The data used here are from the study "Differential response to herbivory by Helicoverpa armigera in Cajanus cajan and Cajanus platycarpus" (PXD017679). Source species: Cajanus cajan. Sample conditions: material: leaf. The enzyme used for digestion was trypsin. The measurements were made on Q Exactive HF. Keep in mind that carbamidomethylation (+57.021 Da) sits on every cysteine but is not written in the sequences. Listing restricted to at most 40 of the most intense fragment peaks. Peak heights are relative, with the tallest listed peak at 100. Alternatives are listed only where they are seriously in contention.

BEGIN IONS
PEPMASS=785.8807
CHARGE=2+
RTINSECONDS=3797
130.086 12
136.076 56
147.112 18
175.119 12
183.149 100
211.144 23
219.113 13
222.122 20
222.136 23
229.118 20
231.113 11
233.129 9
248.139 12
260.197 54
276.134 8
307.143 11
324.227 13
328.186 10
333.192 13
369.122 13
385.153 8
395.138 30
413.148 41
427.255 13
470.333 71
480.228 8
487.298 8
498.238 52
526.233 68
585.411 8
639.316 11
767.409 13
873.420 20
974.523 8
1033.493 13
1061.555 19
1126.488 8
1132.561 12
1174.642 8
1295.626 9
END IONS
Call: QFYVNVDKEDWK [90%]
Calculated monoisotopic mass: 1569.7464 Da
Mass error: +0.3 ppm
Intensity explained: 19%
Cleavages seen: 5 of 11
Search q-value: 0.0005
Order taken from the database: Q1-F2, N5-D10
Fragment ions: y1-NH3 at 130.086, imm(Y) at 136.076, y1 at 147.112, a2 at 248.139, b2 at 276.134, y2 at 333.192, y10-H2O^2 at 639.316, y8 at 1033.493, y9 at 1132.561, y10 at 1295.626
Looks chimeric with: YMPNHAMTPHISGTTIDAQLR (3+), giving y1 at 175.119, y4 at 487.298, y9 at 974.523, y10 at 1061.555, y11 at 1174.642